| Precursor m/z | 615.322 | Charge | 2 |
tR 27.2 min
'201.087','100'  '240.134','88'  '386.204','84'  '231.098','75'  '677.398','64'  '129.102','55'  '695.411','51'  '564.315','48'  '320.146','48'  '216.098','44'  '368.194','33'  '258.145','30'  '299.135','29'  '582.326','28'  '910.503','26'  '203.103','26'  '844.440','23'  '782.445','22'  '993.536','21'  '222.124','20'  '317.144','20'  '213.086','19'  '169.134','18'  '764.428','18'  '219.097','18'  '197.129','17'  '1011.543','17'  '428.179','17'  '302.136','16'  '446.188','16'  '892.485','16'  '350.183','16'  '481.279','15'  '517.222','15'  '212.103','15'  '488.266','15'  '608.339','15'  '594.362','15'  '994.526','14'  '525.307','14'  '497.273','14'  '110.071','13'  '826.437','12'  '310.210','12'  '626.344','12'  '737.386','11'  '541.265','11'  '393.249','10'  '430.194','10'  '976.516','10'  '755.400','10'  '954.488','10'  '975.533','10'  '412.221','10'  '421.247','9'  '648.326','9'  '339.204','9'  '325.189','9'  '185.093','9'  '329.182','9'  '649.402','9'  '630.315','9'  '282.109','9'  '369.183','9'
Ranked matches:
1. EKQPVLSQTEA | 99%
Modified residues: none
Formula: C52H88N14O20
Bonds covered: 7 of 10
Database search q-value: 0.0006
Organism: Homo sapiens
Precursor neutral mass: 1228.629 Da
Explained peaks:
169.134  int. PV-CO
197.129  int. PV
201.087  y2-H2O
203.103  int. TE-CO
213.086  int. TE-H2O
216.098  int. SQ
219.097  y2
231.098  int. TE
240.134  b2-H2O
258.145  b2
299.135  int. SQT-H2O
302.136  y3-H2O
310.210  int. PVL
317.144  int. SQT
320.146  y3
325.189  int. QPV
329.182  int. LSQ
339.204  b6-H2O(2+)
368.194  b3-H2O
369.183  b3-NH3
386.204  b3
430.194  y4-H2O
446.188  int. SQTE
497.273  b9-H2O(2+)
517.222  y5-H2O
525.307  int. PVLSQ
564.315  b5-H2O
582.326  b5
630.315  y6-H2O
648.326  y6
677.398  b6-H2O
695.411  b6
764.428  b7-H2O
782.445  b7
826.437  y8-H2O
844.440  y8
892.485  b8-H2O
910.503  b8
954.488  y9-H2O
993.536  b9-H2O
994.526  b9-NH3
1011.543  b9

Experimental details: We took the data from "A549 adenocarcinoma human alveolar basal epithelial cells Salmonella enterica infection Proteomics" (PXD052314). Species in the dataset: Escherichia coli and Homo sapiens. The sample: strain: A549; material: cells. The peptides were analyzed without enzymatic digestion. Run on Orbitrap Exploris 480, fragmented with HCD.